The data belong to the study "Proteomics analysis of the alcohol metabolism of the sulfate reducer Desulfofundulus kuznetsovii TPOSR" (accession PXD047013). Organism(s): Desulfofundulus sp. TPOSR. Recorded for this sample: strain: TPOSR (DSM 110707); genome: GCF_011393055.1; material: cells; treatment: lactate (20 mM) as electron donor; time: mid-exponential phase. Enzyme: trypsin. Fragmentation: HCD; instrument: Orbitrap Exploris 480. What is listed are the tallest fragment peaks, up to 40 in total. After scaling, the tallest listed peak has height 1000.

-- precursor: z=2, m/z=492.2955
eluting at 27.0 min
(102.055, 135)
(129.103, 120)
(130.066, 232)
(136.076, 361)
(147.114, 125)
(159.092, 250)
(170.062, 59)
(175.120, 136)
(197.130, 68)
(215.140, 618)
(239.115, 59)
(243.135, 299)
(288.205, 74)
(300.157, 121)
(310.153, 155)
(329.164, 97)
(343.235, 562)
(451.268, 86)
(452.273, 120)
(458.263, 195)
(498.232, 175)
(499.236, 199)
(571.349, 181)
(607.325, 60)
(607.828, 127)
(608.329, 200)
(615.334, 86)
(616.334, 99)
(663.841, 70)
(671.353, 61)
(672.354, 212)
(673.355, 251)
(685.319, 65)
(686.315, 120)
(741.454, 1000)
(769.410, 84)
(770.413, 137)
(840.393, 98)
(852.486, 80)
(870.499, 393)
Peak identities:
147.114 → y1 +K
343.235 → y3 +PV
458.263 → y4 +D
571.349 → y5 +I
741.454 → y7 +GL
870.499 → y8 +E
243.135 → b2 +LE
300.157 → b3 +G
129.103 → y1-H2O
852.486 → y8-H2O
215.140 → a2
197.130 → internal PV
102.055 → Imm-E
Match: LEGLIDPVK
Assignment confidence: 99%
Other candidates: none
Chemical formula: C45H78N10O14
Matched intensity: 51%
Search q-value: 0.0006
Measured neutral mass: 982.576 Da
Order not fixed by the main ion series: P7-V8